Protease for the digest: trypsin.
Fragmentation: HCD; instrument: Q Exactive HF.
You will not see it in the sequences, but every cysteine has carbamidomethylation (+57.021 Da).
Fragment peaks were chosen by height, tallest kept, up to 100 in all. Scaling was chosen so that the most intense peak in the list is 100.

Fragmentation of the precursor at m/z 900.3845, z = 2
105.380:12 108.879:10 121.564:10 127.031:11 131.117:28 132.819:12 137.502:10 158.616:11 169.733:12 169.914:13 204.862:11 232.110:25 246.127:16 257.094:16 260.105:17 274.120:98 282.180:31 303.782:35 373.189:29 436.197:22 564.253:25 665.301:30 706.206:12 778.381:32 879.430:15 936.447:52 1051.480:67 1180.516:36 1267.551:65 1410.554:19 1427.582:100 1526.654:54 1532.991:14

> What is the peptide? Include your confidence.
LCVCSEDGTLTQCTR
Assignment confidence: 99%

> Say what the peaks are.
1427.582 is y12 | 274.120 is b2 | 1051.480 is y9 | 1267.551 is y11 | 1526.654 is y13 | 936.447 is y8 | 1180.516 is y10 | 778.381 is y6 | 665.301 is y5 | 373.189 is b3 | 232.110 is int(CV-CO) | 564.253 is y4 | 436.197 is y3 | 1410.554 is y12-NH3 | 260.105 is int(CV) | 246.127 is a2 | 879.430 is y7